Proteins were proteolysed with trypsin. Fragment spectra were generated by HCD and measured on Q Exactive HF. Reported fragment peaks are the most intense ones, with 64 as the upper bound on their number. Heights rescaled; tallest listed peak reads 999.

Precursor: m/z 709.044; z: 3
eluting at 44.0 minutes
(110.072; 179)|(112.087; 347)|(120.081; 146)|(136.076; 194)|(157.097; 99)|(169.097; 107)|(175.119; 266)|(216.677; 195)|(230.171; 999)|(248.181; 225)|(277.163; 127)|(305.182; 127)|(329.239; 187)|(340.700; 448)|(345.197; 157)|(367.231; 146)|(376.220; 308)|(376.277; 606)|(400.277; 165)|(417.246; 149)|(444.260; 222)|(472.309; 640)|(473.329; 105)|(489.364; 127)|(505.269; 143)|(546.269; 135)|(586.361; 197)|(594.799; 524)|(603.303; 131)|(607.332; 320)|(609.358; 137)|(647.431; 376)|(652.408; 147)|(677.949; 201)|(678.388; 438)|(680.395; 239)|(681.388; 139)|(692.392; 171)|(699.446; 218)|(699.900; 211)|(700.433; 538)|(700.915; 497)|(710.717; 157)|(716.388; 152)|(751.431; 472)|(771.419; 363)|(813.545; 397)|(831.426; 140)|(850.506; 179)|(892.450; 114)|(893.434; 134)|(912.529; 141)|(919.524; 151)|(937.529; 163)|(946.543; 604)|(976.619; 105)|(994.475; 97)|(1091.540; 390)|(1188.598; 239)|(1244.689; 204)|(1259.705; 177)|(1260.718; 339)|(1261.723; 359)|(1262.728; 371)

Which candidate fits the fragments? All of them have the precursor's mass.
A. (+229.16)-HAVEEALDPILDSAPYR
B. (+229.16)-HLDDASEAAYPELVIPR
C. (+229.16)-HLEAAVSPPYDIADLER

C
Matched b and y fragment ions: 2 for A, 2 for B and 17 for C.

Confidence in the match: firm
Fragment assignments:
110.072 immonium H
112.087 immonium R-NH3
136.076 immonium Y
175.119 y1+
230.171 intact tag
305.182 b3++
340.700 b4++
367.231 b1+
376.220 b5++
417.246 y3+
546.269 y9++
594.799 y10++
609.358 b3+
680.395 b4+
716.388 y6+
751.431 b5+
831.426 y7+
850.506 b6+
919.524 b7-H2O+
937.529 b7+
1091.540 y9+
1188.598 y10+